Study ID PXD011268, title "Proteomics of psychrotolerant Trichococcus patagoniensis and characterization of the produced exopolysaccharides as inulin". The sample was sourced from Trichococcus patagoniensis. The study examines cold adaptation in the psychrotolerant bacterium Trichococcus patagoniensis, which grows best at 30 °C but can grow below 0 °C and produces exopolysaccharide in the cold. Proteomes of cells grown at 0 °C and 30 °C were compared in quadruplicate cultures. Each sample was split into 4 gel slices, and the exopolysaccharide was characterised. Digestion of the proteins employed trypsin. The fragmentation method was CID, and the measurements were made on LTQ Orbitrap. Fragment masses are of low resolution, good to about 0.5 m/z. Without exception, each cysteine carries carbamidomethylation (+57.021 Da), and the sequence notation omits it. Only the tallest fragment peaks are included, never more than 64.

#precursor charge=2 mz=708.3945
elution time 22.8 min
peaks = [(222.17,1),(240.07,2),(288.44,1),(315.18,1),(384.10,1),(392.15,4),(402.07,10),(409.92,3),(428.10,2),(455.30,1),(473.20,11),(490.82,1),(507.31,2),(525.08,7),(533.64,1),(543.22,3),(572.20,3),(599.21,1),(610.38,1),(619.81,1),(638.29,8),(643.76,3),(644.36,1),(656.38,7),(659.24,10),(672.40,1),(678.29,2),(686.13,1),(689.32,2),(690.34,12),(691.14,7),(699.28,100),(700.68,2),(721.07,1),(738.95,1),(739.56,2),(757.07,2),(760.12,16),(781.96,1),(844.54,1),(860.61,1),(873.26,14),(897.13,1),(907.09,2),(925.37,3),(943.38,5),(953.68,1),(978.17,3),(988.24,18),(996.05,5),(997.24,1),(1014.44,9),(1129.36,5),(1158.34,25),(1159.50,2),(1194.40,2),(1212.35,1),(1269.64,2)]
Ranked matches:
1. EKGIDITSVAPTGK (prob. 99%)
Formula: C61H106N16O22; Theoretical neutral mass: 1414.7668 Da; Mass error: +5.4 ppm; Matched intensity: 77%; Bond coverage: 9 of 13; Source protein: Dihydrolipoamide acetyltransferase component of pyruvate dehydrogenase complex (C8U37_101219, A0A2T5IRD0); Neutral mass: 1414.774 Da; Residues the ladder does not order: G3-I4, P11-K14
Fragment ions: 240.07 b2-H2O | 402.07 y4 | 409.92 b4-H2O | 473.20 y5 | 525.08 b5-H2O | 543.22 b5 | 572.20 y6 | 638.29 b6-H2O | 643.76 y13^2+ | 656.38 b6 | 659.24 y7 | 699.28 prec-H2O^2+ | 757.07 b7 | 760.12 y8 | 873.26 y9 | 925.37 b9-H2O | 943.38 b9 | 988.24 y10 | 1014.44 b10 | 1158.34 y12 | 1159.50 y12 13C